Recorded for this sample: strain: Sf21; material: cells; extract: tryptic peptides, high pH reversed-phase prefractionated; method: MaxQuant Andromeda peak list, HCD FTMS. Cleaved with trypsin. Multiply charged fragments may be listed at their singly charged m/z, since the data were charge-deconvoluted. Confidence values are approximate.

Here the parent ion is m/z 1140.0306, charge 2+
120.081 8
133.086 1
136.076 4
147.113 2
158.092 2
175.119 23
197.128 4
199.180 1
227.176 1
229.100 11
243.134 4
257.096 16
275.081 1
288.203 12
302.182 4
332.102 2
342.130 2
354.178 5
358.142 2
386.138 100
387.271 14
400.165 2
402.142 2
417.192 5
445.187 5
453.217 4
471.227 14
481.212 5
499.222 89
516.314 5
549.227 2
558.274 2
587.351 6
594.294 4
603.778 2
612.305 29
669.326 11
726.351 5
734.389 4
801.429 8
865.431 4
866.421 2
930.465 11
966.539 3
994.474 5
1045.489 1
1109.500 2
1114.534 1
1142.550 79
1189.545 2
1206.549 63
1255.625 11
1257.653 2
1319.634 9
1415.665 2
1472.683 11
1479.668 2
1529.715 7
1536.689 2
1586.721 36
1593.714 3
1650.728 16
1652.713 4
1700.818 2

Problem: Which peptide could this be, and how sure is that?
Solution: {"C[Carbamidomethyl]IELLGGGC[Carbamidomethyl]LPDEMM[Oxidation]AEVLR": "95%", "C[Carbamidomethyl]IELLGGGC[Carbamidomethyl]LPDEM[Oxidation]MAEVLR": "5%"}
Same sequence; the site is what is uncertain.

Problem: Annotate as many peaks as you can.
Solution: 175.12: y1 +R, 288.20: y2 +L, 387.27: y3 +V, 516.31: y4 +E, 587.35: y5 +A, 734.39: y6 +M[Oxidation], 865.43: y7 +M, 994.47: y8 +E, 1109.50: y9 +D, 1206.55: y10 +P, 603.78: y10 2+, 1319.63: y11 +L, 1479.67: y12 +C[Carbamidomethyl], 1536.69: y13 +G, 1593.71: y14 +G, 1650.73: y15 +G, 158.09: y1-NH3, 801.43: y7-CH4SO, 1142.55: y10-CH4SO, 1415.67: y12-CH4SO, 1472.68: y13-CH4SO, 1529.72: y14-CH4SO, 1586.72: y15-CH4SO, 275.08: internal-GGC[Carbamidomethyl], 332.10: internal-GGGC[Carbamidomethyl], 342.13: internal-PDE

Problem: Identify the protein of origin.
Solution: Importin-5 (LOC118262844, A0A2H1V8C6, Spodoptera frugiperda), residues 786 to 805.

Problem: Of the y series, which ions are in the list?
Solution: y1, y2, y3, y4, y5, y6, y7, y8, y9, y10, y11, y12, y13, y14 and y15.